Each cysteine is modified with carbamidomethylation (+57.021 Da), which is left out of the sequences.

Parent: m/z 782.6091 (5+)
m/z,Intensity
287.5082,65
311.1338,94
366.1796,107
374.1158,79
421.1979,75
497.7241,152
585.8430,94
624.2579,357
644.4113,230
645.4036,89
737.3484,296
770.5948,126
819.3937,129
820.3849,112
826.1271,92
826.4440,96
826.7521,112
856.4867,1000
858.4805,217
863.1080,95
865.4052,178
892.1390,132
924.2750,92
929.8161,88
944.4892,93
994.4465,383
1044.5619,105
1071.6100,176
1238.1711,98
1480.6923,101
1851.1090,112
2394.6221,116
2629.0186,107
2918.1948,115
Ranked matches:
  LHDEEIQELQAQIQEQHVQIDVDVSKPDLTAALR, fairly high
Theoretical neutral mass: 3907.9916 Da | Share of listed intensity explained: 61% | Protein: Vimentin (Vim, P20152) | Residues: 237-270 | Organism: Mus musculus | Measured neutral mass: 3908.009 Da | Order not fixed by the main ion series: L1-D3, L9-Q10, A11-Q12, I13-D23, S25-K26, P27-D28, L29-R34
Peak identities:
b3+ 366.1796
int DEE 374.1158
b8++ 497.7241
y11++ 585.8430
b5+ 624.2579
y6+ 644.4113
b6+ 737.3484
y8+ 856.4867
b7+ 865.4052
y24+++ 892.1390
b8+ 994.4465
y19-NH3++ 1044.5619
y10+ 1071.6100
y22++ 1238.1711

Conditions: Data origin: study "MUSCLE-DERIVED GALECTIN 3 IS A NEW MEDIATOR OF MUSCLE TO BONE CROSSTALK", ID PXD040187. The material is from Mus musculus. Proteolysis: trypsin. MS instrument: Q Exactive.